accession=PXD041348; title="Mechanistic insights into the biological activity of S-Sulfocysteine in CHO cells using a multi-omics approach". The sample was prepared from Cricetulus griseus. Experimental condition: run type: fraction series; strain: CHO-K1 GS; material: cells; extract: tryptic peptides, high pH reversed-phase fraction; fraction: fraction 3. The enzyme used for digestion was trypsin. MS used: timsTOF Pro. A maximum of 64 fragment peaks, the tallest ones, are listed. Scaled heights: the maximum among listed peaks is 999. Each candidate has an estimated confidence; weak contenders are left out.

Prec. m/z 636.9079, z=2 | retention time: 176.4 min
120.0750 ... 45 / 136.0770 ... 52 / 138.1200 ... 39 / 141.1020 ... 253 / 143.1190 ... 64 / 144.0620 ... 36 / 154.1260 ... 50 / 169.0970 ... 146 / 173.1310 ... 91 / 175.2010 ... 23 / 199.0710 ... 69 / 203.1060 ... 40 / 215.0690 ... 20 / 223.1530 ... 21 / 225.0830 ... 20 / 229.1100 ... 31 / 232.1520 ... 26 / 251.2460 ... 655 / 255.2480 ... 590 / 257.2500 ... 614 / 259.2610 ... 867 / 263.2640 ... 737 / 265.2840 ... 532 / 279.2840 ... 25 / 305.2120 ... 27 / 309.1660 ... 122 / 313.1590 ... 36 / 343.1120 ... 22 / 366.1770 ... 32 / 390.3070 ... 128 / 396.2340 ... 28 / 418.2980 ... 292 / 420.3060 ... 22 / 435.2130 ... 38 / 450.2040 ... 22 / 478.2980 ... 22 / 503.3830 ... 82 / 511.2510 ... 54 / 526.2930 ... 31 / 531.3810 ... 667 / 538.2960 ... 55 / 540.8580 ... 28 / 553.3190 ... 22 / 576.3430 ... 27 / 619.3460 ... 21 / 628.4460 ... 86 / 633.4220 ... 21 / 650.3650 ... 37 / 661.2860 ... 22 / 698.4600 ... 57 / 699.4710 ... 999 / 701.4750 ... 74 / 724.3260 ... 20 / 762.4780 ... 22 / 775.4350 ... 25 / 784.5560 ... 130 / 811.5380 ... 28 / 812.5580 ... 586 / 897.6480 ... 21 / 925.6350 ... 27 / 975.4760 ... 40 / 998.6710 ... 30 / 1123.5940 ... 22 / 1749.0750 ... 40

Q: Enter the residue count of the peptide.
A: 9 residues in total.

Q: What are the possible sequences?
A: (+304.21)-LIPALLESL, fairly confident

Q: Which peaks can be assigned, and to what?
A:
* 305.2120 = cleaved tag
* 390.3070 = a1
* 418.2980 = b1
* 503.3830 = a2
* 531.3810 = b2
* 699.4710 = b4
* 784.5560 = a5
* 812.5580 = b5
* 897.6480 = a6
* 925.6350 = b6

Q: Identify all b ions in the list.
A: b1, b2, b4, b5 and b6.

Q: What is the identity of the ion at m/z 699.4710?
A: m/z 699.4710 = b4; the first 4 residues (LIPA), charge 1+.